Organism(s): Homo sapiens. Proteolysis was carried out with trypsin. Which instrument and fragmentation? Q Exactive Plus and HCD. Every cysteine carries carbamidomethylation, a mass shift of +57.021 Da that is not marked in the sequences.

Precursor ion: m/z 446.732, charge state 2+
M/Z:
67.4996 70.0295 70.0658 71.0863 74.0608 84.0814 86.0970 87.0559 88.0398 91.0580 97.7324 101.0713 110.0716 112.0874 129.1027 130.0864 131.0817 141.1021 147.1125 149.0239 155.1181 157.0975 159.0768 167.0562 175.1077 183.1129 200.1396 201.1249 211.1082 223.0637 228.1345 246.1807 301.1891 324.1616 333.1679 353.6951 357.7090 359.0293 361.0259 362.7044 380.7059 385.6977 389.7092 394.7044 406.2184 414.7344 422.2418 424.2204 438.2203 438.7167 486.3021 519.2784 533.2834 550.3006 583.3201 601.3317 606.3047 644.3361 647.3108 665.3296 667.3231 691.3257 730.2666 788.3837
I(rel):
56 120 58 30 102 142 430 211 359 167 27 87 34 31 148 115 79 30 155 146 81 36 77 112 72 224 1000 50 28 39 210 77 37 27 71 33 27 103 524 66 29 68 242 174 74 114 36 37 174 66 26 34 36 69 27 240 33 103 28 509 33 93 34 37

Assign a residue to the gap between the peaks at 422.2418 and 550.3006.
A residue mass of 128.0586, that of glutamine (Q), matches the observed gap of 128.0588.

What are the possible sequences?
NLDQM[+15.9949]KK (0.99)

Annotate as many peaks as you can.
200.1396 a2 | 665.3296 y5 | 86.0970 immonium L/I | 88.0398 immonium D | 389.7092 y6^2+ | 601.3317 y5-CH4SO | 87.0559 a1 | 228.1345 b2 | 438.2203 precursor-NH3^2+ | 147.1125 y1 | 129.1027 y1-H2O | 84.0814 immonium K-NH3 | 130.0864 y1-NH3 | 414.7344 precursor-CH4SO^2+ | 101.0713 immonium Q | 333.1679 y5^2+ | 550.3006 y4 | 422.2418 y3 | 380.7059 y6-H2O^2+ | 211.1082 b2-NH3 | 647.3108 y5-H2O | 357.7090 y6-CH4SO^2+ | 324.1616 y5-H2O^2+ | 486.3021 y4-CH4SO

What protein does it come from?
Protein diaphanous homolog 1 (DIAPH1, O60610), residues 1058 to 1064.

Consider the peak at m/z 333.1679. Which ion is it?
For m/z 333.1679, the assignment is y5^2+: the last 5 residues (DQMKK), charge 2+.